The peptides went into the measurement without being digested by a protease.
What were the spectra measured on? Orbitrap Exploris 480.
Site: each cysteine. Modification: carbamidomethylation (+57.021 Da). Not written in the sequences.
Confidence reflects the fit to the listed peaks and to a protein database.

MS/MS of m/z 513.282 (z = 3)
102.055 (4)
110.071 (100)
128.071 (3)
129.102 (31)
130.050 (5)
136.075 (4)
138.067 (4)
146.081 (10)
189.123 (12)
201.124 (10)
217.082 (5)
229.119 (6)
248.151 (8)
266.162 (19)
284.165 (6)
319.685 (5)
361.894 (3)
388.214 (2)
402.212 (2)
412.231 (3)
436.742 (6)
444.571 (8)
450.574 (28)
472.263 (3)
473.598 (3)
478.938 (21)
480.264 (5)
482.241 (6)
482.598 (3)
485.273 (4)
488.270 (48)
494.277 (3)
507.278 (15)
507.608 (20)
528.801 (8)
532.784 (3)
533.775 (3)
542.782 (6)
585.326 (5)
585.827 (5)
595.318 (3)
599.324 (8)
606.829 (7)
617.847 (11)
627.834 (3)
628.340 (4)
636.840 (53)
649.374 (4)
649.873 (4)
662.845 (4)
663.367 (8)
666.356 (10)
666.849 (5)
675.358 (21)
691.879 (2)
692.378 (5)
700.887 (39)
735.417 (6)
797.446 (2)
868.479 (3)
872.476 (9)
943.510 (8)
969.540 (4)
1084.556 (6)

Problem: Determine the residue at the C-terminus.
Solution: Glycine, i.e. G.

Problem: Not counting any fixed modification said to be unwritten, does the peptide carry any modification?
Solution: No reportable modification.

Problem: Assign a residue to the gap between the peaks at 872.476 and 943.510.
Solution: The spacing comes out at 71.034. That corresponds to alanine (A), residue mass 71.037.

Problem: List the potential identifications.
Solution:
  HKSEIAHRFKDLG 99%

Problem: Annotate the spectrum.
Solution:
y2 189.123
y6 735.417
y7 872.476
y7^2 436.742
y8 943.510
y8^2 472.263
y9^2 528.801
y11^2 636.840
y12^2 700.887
b2 266.162
b4 482.241
b5 595.318
b6 666.356
b7^2 402.212
b8^2 480.264
b10^2 617.847
b11^2 675.358
y11-H2O^2 627.834
y12-H2O^2 691.879
y12-NH3^2 692.378
b2-H2O 248.151
b11-NH3^2 666.849
precursor-H2O^3 507.278
precursor-NH3^3 507.608
DL-CO internal 201.124
SE internal 217.082
DL internal 229.119
E immonium 102.055
H immonium 110.071
y11-H2O^2 13C 628.340

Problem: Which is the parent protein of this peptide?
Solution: Albumin (ALB, P02769, Bos taurus), residues 27 to 39.

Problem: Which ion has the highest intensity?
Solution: mz=110.071; ion=H immonium; description=the immonium ion of histidine

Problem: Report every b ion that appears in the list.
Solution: b2, b4, b5, b6, b7, b8, b10 and b11.